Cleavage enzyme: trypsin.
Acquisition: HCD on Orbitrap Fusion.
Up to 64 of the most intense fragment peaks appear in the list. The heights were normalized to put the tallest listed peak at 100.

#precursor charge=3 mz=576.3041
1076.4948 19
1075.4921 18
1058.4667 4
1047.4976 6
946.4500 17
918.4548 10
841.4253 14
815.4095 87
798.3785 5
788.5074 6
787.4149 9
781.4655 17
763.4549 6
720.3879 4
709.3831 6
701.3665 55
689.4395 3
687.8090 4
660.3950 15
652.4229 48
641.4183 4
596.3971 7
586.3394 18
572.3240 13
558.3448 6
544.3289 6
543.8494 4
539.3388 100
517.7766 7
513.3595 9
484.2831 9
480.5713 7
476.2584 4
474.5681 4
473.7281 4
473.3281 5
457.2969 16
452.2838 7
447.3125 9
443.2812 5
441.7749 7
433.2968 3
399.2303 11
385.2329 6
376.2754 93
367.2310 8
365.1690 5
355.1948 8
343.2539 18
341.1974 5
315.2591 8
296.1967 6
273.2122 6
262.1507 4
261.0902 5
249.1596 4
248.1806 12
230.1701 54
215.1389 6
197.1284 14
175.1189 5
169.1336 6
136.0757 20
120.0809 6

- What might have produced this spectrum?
  (+229.16)-LNEDNMELYK(+229.16)
Est. probability: 90%

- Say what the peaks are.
  y(1): 376.2754
y(2): 539.3388
y(3): 652.4229
y(4): 781.4655
b(1): 343.2539
b(2): 457.2969
b(3): 586.3394
b(4): 701.3665
b(5): 815.4095
b(6): 946.4500
b(7): 1075.4921
y(4)-H2O: 763.4549
b(5)-NH3: 798.3785
b(7)-NH3: 1058.4667
a(1): 315.2591
a(3): 558.3448
a(5): 787.4149
a(6): 918.4548
a(7): 1047.4976
internal ME: 261.0902
imm. Y: 136.0757
tag ion: 230.1701
b(7) M+1: 1076.4948